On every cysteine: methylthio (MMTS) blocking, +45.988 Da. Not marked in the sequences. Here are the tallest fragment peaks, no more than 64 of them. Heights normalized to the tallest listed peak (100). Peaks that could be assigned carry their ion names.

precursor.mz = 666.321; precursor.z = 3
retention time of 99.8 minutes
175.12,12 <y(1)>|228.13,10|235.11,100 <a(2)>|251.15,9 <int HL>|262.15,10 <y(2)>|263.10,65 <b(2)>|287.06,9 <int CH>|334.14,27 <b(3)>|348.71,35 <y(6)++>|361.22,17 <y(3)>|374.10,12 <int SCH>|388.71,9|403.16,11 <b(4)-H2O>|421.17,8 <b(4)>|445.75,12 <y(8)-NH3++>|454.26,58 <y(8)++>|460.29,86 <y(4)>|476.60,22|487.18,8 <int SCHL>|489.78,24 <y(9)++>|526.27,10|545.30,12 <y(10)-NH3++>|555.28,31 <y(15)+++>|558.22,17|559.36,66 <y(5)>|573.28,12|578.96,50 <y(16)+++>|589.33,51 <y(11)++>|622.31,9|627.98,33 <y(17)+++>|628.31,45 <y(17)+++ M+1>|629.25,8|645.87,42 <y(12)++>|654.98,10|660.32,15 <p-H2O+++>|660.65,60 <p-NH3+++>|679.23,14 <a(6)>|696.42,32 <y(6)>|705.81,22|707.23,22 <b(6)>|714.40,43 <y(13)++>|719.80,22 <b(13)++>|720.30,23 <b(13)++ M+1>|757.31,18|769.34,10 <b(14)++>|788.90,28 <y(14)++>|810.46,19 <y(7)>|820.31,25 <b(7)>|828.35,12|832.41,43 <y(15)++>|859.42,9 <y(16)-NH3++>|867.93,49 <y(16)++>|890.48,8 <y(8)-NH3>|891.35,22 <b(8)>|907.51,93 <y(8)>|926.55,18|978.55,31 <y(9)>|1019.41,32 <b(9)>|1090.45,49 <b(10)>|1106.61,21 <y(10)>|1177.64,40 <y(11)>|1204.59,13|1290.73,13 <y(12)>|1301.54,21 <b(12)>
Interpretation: DFASCHLAQAPNHVVVSR [high, 99%]
Modified residues: only the fixed ones
Chemical formula: C85H133N27O25S2
Theoretical neutral mass: 1995.9407 Da
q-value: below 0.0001
Observed mass: 1995.941 Da

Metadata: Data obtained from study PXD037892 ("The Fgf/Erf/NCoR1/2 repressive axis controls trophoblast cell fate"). Taxonomy: Mus musculus. Sample details: strain: TSGFP trophoblast stem cell line; material: trophoblast stem cells; genotype: Tbl1x-3xFlag overexpression; treatment: PD0325901; dose: 3 µM; extract: anti-FLAG co-immunoprecipitation of nuclear extract, on-bead digest; method: Orbitrap Fusion Lumos. Protease for the digest: trypsin. Fragmented using HCD.